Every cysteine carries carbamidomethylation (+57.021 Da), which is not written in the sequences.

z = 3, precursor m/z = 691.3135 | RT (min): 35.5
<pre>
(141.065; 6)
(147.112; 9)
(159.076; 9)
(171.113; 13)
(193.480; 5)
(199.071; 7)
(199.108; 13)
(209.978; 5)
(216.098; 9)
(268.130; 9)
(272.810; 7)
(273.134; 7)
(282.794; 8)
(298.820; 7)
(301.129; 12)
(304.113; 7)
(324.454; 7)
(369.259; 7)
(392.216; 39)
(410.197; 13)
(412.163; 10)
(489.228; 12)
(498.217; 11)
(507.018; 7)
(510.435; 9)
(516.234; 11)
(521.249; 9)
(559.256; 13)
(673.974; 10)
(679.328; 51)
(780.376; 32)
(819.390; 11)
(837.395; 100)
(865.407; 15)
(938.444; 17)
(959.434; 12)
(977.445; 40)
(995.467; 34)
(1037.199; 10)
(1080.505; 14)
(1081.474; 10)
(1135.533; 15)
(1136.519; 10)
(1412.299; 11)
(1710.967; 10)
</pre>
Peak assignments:
147.112 → y(1) +K
392.216 → y(4) +SGT
679.328 → y(7) +GTE
780.376 → y(8) +T
837.395 → y(9) +G
938.444 → y(10) +T
995.467 → y(11) +G
199.108 → b(2) +PT
516.234 → b(5) +STE
819.390 → y(9)-H2O
410.197 → y(9)-H2O++
977.445 → y(11)-H2O
489.228 → y(11)-H2O++
1135.533 → y(13)-H2O
1136.519 → y(13)-NH3
268.130 → b(3)-H2O
498.217 → b(5)-H2O
171.113 → a(2)
141.065 → int. GT-H2O
159.076 → int. GT
216.098 → int. GTG
Putative peptide: PTSTESGTGTGTGTGTGTESGTK, 90%
Mods: none
Molecular formula: C80H134N24O40
Monoisotopic mass: 2070.9189 Da
Intensity explained: 68%
Bonds covered: 9 of 22
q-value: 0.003
Organism: Bdellovibrio bacteriovorus
Precursor neutral mass: 2070.919 Da
Order not shown by the fragments: P1-T2, S3-E5, S6-T12, G17-E19, S20-T22

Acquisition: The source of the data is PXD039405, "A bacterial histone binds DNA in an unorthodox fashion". Recorded for this sample: organism: Bdellovibrio bacteriovorus; material: cells; extract: whole cell extract; method: Q Exactive, HCD, 120 min gradient. The sample was digested using trypsin. The spectra were recorded with HCD fragmentation.